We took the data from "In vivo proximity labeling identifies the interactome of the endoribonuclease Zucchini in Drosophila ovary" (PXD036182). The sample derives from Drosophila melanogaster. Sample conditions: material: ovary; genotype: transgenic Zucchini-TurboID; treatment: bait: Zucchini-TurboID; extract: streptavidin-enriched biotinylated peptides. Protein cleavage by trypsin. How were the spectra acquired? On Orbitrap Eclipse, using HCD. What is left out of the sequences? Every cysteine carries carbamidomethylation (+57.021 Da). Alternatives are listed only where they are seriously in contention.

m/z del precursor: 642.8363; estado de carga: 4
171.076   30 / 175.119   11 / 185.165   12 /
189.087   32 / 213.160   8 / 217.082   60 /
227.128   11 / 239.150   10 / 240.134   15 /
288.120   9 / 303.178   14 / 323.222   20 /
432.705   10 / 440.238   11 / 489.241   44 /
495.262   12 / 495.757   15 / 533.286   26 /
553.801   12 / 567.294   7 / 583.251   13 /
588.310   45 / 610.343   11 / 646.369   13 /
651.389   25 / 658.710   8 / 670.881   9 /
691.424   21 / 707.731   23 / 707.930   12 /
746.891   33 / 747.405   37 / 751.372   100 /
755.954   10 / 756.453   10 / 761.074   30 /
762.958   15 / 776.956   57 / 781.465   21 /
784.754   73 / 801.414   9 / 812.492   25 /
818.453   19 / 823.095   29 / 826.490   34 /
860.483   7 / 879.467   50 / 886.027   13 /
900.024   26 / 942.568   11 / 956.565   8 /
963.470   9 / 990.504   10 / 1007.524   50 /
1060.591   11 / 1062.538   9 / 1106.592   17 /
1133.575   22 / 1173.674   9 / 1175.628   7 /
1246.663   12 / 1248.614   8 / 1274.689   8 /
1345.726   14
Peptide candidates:
1) TDACFIRVIGSELVQKYVGEGAR	high
Chemical formula: C112H182N32O35S | Theoretical neutral mass: 2567.3166 Da | Precursor error: -0.2 ppm | Intensity explained: 57% | Cleavages seen: 18 of 22 | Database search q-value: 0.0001 | From protein: 26S proteasome regulatory subunit 7 (Rpt1, Q7KMQ0) | Protein positions: 233-255 | Species: Drosophila melanogaster | Neutral mass: 2567.316 Da | Order not shown by the fragments: I6-R7, S11-E12, G19-E20, G21-A22
Peak identities:
y1	175.12
y3	303.18
y5	489.24
y6	588.31
y7	751.37
y8	879.47
y8++	440.24
y9	1007.52
y10	1106.59
y10++	553.80
y11++	610.34
y14++	746.89
y18+++	658.71
y19+++	707.73
y20+++	761.07
y21+++	784.75
y22+++	823.10
b2	217.08
b3	288.12
b7++	432.71
b8	963.47
b10	1133.58
b10++	567.29
y9-NH3	990.50
y9-H2O++	495.26
y9-NH3++	495.76
a2	189.09
int VI-CO	185.17
int VI	213.16